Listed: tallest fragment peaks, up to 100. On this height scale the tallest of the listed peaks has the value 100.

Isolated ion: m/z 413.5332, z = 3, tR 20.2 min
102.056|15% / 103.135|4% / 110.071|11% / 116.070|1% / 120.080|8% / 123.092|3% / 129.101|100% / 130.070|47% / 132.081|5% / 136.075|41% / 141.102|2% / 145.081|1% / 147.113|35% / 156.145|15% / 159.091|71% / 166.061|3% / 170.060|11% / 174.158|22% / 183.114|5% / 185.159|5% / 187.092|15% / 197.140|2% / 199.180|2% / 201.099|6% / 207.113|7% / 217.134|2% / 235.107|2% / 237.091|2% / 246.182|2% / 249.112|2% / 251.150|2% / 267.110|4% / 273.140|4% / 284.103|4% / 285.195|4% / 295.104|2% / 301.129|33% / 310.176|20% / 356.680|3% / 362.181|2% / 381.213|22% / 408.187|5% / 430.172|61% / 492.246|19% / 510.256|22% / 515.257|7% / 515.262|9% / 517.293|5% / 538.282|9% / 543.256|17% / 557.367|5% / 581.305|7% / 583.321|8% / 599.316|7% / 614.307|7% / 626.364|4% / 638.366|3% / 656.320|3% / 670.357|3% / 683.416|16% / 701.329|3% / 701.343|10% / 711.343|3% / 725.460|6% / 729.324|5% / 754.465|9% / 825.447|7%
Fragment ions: 147.113 y(1) | 310.176 y(2) | 381.213 y(3) | 510.256 y(4) | 301.129 b(2) | 430.172 b(3) | 543.256 b(4) | 129.101 y(1)-18 | 492.246 y(4)-18 | 515.262 a(4) | 207.113 int(AY-28) | 235.107 int(AY) | 267.110 int(HE) | 102.056 immonium E | 110.071 immonium H | 136.075 immonium Y | 159.091 immonium W
Match: YHEIWEAYK
Estimated probability: 0.99
Molecular formula: C60H79N13O16; Intensity explained: 61%; Bond coverage: 7 of 8; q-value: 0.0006; Neutral mass: 1237.578 Da; Stretches of unproven order: Y1-H2

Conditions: Proteolysis: trypsin.